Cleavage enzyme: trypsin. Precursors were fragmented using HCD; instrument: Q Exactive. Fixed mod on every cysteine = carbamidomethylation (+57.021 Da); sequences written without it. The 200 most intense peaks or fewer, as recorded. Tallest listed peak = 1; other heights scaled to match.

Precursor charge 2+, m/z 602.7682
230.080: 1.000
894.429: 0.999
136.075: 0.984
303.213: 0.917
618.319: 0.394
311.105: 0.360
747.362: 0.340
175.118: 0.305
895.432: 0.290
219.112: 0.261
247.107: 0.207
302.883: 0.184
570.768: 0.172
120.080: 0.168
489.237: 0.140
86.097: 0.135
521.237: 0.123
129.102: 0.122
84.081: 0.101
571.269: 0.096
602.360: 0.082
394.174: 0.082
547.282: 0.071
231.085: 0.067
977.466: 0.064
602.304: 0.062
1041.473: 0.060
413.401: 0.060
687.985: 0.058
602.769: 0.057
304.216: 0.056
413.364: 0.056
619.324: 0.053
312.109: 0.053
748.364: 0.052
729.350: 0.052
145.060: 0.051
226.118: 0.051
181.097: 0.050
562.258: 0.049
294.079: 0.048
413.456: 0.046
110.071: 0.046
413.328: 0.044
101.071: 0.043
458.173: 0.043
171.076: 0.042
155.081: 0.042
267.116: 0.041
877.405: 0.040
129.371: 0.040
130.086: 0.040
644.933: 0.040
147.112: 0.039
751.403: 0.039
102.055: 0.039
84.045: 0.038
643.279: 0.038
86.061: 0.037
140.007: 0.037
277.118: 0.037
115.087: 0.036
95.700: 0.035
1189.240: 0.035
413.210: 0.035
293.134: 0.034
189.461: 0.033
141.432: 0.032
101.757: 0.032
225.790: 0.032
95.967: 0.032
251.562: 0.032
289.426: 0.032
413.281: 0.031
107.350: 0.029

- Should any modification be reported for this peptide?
  Yes, the peptide is modified: oxidation on M2.

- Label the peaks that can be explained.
  84.045: imm. E-H2O
84.081: imm. K-NH3
102.055: imm. E
120.080: imm. F
136.075: imm. Y
175.118: y(1)
247.107: b(2)-CH4SO
277.118: internal-FE
303.213: y(2)
304.216: y(2) 13C
311.105: b(2)
312.109: b(2) 13C
394.174: b(3)-CH4SO
458.173: b(3)
489.237: y(8)-CH4SO++
521.237: y(8)++
547.282: y(4)
570.768: precursor-CH4SO++
571.269: precursor-CH4SO++ 13C
602.769: precursor++
618.319: y(5)
619.324: y(5) 13C
729.350: y(6)-H2O
747.362: y(6)
748.364: y(6) 13C
877.405: y(7)-NH3
894.429: y(7)
895.432: y(7) 13C
977.466: y(8)-CH4SO
1041.473: y(8)

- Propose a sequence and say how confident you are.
  YM(+15.99)FEAEDKR (confidence 0.99)

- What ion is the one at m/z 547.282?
  The peak at m/z 547.282 is the ion y(4), which here means the last 4 residues (EDKR), charge 1+.

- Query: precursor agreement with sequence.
  Using the theoretical m/z of 602.7688, one obtains an error of -1.0 ppm.